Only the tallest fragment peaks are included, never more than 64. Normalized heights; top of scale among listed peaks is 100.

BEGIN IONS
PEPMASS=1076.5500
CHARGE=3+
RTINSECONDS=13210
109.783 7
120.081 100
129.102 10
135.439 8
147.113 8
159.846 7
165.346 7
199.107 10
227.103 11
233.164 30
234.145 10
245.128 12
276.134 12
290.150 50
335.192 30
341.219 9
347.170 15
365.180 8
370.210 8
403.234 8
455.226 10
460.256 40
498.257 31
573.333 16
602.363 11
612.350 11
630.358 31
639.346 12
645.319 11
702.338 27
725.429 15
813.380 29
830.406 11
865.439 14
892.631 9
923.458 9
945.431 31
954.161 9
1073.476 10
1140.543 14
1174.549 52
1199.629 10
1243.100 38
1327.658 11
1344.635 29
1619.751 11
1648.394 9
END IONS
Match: AAFIGIGLPEPN(+0.98)KDAIFQGLTQDQGFYTSK
ID confidence: 65%
Other candidates: AAFIGIGLPEPNKDAIFQ(+0.98)GLTQDQGFYTSK [20%]; AAFIGIGLPEPNKDAIFQGLTQDQGFYTSK via the M+1 peak [10%]
Source protein: Dihydropyrimidine dehydrogenase [NADP(+)] (DPYD, Q12882)
Measured neutral mass: 3226.628 Da
Peak labels (top candidate):
- 120.081: F immonium
- 129.102: y1-H2O
- 147.113: y1
- 199.107: internal PE-CO
- 227.103: internal PE
- 234.145: y2
- 276.134: internal FQ
- 290.150: b3
- 335.192: y3
- 341.219: internal IGIG
- 403.234: b4
- 460.256: b5
- 498.257: y4
- 573.333: b6
- 602.363: a7
- 612.350: b7-H2O
- 630.358: b7
- 645.319: y5
- 702.338: y6
- 725.429: b8-H2O
- 813.380: y7-NH3
- 830.406: y7
- 945.431: y8
- 1073.476: y9
- 1174.549: y10
- 1199.629: b23++
- 1243.100: y22++
- 1344.635: y12
- 1619.751: y14

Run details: The analysed material came from Homo sapiens. Experimental condition: material: peripheral blood mononuclear cells; treatment: inflammatory stimulation plus dexamethasone; extract: cytoplasmic proteins. Digest: trypsin. Fragmented by HCD.